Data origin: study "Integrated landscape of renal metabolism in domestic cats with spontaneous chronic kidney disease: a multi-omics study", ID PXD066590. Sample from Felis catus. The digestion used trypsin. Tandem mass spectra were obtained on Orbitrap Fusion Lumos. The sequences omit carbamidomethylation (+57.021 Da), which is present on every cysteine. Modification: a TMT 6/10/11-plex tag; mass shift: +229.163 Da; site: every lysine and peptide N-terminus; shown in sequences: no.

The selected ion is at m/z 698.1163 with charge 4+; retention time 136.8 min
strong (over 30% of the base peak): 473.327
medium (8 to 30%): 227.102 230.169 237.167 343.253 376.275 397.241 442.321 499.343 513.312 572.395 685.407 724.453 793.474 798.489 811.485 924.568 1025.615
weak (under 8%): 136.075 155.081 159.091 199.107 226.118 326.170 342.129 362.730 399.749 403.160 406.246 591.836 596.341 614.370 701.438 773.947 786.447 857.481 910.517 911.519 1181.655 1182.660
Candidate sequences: {"LVGPQSITCSESTTWDPEVPK": "high"}
Mods: only the fixed ones | Calculated monoisotopic mass: 2788.4359 Da | Error: +0.1 ppm | Share of listed intensity explained: 79% | Protein: Sushi domain-containing protein (A0ABI7W889) | Position in protein: 122-142 | Species: Felis catus | Order not fixed by the main ion series: P4-Q5, C9-D16
Fragment assignments:
155.081  internal GP
159.091  imm. W
199.107  internal PE-CO
226.118  internal PQ
227.102  internal PE
230.169  whole tag
237.167  y2^2
326.170  internal PEV
342.129  internal DPE
343.253  b1
376.275  y1
399.749  y5^2
403.160  internal TWD
442.321  b2
473.327  y2
499.343  b3
572.395  y3
701.438  y4
724.453  b5
793.474  b6-H2O
798.489  y5
811.485  b6
924.568  b7
1025.615  b8